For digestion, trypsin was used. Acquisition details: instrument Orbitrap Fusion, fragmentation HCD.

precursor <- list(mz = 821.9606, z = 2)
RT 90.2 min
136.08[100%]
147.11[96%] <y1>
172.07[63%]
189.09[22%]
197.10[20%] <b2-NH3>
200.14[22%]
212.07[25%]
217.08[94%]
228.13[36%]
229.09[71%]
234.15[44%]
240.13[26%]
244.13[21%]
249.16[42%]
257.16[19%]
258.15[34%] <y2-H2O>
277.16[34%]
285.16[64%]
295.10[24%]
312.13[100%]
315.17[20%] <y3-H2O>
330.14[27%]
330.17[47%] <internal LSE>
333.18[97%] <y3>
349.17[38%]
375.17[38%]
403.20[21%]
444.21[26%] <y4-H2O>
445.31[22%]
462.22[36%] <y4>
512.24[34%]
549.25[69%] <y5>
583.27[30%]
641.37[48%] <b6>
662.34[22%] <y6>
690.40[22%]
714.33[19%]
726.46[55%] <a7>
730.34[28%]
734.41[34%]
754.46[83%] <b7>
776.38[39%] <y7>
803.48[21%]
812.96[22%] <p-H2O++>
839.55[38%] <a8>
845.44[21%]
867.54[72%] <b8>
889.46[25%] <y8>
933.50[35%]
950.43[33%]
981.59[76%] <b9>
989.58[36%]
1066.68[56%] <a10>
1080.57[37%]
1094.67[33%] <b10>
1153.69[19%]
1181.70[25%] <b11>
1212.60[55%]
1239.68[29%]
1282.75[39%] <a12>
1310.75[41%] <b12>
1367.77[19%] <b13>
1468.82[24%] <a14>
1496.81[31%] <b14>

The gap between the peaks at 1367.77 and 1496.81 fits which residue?
The gap amounts to 129.04; the matching residue is glutamate (E) at residue mass 129.04.

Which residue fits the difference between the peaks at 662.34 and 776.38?
The residue matching the gap of 114.04 is asparagine (N), residue mass 114.04.

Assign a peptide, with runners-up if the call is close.
GRLLSNIINLSEGEK
Confidence in the match: very strong

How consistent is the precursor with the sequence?
Using the theoretical m/z of 821.9598, one obtains an error of +1.0 ppm.